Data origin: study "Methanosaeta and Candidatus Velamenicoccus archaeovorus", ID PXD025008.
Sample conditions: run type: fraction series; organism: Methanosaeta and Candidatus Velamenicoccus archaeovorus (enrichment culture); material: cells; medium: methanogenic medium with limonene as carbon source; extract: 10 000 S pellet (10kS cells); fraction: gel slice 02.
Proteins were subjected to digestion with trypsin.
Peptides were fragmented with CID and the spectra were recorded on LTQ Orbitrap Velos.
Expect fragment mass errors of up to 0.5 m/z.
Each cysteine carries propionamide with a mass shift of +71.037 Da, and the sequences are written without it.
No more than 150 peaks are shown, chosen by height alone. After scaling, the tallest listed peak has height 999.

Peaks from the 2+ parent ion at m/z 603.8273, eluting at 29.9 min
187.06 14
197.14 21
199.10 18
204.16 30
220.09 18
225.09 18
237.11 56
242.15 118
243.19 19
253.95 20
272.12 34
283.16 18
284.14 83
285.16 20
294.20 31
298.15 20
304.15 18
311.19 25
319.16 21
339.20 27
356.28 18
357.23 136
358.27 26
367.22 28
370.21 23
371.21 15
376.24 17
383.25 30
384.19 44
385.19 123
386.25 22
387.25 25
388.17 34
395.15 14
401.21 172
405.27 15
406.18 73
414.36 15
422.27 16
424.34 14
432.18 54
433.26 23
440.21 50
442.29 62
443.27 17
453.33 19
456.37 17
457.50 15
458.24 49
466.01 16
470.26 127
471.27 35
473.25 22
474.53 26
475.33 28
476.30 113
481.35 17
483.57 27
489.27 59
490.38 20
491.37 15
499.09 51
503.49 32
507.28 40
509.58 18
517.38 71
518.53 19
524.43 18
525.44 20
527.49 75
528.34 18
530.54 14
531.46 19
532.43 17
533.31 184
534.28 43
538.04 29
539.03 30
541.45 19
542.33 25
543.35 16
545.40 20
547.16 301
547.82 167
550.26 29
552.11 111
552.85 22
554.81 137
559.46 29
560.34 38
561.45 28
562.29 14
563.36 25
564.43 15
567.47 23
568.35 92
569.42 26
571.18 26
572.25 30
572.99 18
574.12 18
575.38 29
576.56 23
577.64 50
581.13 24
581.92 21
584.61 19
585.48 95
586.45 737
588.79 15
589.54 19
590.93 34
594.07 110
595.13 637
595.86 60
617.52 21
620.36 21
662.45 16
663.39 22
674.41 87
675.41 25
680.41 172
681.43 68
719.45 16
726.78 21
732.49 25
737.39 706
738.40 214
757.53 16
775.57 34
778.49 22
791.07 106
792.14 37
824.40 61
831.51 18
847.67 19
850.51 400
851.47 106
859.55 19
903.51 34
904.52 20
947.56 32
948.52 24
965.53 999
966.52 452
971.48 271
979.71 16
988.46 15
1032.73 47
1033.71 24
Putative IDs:
- LKDLGFTQER (confidence 99%)
Formula: C53H87N15O17
Explained intensity: 49%
Bond coverage: 8 of 9
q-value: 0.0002
Order not fixed by the main ion series: E9-R10
Marked peaks:
- b2, 242.15
- b3-H2O, 339.20
- b3, 357.23
- b3 iso1, 358.27
- y3, 432.18
- a4, 442.29
- b4, 470.26
- b4 iso1, 471.27
- y4, 533.31
- y4 iso1, 534.28
- y9^2, 547.16
- precursor-H2O^2, 595.13
- y5-NH3, 663.39
- b6, 674.41
- b6 iso1, 675.41
- y5, 680.41
- y5 iso1, 681.43
- y6, 737.39
- y6 iso1, 738.40
- y7, 850.51
- y7 iso1, 851.47
- b8, 903.51
- b8 iso1, 904.52
- y8-H2O, 947.56
- y8, 965.53
- y8 iso1, 966.52